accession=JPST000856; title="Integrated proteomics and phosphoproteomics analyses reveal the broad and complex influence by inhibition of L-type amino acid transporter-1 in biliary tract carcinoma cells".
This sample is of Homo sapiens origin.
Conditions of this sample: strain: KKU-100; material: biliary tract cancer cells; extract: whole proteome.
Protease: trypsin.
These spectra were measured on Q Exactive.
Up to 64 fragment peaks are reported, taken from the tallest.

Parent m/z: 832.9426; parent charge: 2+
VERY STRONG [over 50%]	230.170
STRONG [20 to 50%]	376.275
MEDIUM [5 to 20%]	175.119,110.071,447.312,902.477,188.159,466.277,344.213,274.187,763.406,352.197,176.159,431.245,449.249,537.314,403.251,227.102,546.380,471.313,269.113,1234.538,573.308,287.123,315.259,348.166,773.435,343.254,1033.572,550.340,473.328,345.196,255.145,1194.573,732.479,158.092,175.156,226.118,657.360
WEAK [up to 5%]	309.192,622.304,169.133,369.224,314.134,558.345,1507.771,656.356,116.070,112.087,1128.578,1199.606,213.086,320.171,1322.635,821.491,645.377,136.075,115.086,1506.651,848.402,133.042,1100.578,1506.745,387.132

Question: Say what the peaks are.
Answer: y1 at 175.119, y3 at 369.224, y4 at 466.277, y5 at 537.314, y7 at 763.406, y11 at 1194.573, y12 at 1322.635, b1 at 343.254, b2 at 471.313, b3 at 558.345, b4 at 645.377, b5 at 773.435, b6 at 902.477, b8 at 1128.578, b9 at 1199.606, y1-NH3 at 158.092, y2-NH3 at 255.145, y3-NH3 at 352.197, y4-NH3 at 449.249, a1 at 315.259, a8 at 1100.578, imm R-NH3 at 112.087, whole tag at 230.170

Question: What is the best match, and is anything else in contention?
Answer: [TMT6plex]-LQSSQEPEAPPPR
ID confidence: secure
Other possibilities: n/a